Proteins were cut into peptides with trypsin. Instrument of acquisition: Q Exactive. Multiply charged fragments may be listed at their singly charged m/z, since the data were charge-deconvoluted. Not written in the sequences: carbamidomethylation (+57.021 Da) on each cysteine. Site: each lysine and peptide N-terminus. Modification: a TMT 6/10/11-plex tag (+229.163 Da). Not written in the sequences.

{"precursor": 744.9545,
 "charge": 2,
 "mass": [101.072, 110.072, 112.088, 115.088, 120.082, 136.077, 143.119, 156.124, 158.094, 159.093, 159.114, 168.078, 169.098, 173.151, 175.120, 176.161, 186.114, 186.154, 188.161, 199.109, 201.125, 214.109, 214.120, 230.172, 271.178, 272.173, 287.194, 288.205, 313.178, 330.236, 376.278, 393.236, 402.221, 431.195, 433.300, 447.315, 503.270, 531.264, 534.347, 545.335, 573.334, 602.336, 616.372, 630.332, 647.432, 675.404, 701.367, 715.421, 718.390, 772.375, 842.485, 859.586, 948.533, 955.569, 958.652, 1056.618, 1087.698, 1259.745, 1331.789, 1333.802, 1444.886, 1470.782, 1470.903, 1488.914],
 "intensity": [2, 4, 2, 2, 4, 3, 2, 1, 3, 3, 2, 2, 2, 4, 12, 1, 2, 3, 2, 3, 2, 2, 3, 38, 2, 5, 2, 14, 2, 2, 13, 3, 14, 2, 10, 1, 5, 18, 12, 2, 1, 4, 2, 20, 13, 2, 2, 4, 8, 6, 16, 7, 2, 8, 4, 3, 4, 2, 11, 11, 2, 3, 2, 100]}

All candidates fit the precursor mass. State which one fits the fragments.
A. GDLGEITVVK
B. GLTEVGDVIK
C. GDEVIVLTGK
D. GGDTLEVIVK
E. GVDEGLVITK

It is C, GDEVIVLTGK. Matched b and y ions stand at 5 for A, 2 for B, 14 for C, 2 for D and 4 for E.

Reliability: 0.99
Labelled peaks: y1 at 376.278, y2 at 433.300, y3 at 534.347, y4 at 647.432, y6 at 859.586, y7 at 958.652, y8 at 1087.698, b1 at 287.194, b2 at 402.221, b3 at 531.264, b4 at 630.332, b6 at 842.485, b7 at 955.569, b8 at 1056.618, a3 at 503.270, a4 at 602.336, parent at 1488.914, cleaved tag at 230.172